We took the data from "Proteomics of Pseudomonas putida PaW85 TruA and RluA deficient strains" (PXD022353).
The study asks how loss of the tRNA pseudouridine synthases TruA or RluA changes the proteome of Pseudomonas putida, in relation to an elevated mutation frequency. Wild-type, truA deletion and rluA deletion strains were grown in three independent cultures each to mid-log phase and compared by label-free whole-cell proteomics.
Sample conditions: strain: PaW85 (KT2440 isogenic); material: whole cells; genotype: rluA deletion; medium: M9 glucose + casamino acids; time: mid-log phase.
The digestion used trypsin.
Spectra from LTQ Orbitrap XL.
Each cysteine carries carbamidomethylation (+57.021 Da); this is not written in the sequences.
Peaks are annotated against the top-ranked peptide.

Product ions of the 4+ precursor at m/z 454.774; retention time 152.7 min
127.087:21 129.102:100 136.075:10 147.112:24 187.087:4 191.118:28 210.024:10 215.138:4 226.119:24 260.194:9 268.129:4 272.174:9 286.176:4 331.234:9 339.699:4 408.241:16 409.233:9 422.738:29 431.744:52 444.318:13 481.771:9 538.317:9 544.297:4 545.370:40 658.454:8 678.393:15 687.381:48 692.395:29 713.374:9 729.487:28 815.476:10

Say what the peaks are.
147.112 (y_1) | 260.194 (y_2) | 331.234 (y_3) | 444.318 (y_4) | 545.370 (y_5) | 658.454 (y_6) | 729.487 (y_7) | 127.087 (b_3³⁺) | 678.393 (b_6) | 339.699 (b_6²⁺) | 431.744 (b_8²⁺) | 544.297 (b_10²⁺) | 129.102 (y_1-H2O) | 422.738 (b_8-H2O²⁺) | 215.138 (internal LT) | 226.119 (internal PQ) | 286.176 (internal ALT)

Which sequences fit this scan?
1. KIHEGLPSPQALTLALK (firm)

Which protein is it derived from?
Uncharacterized protein (PP_1788, Q88LY8), residues 175 to 191.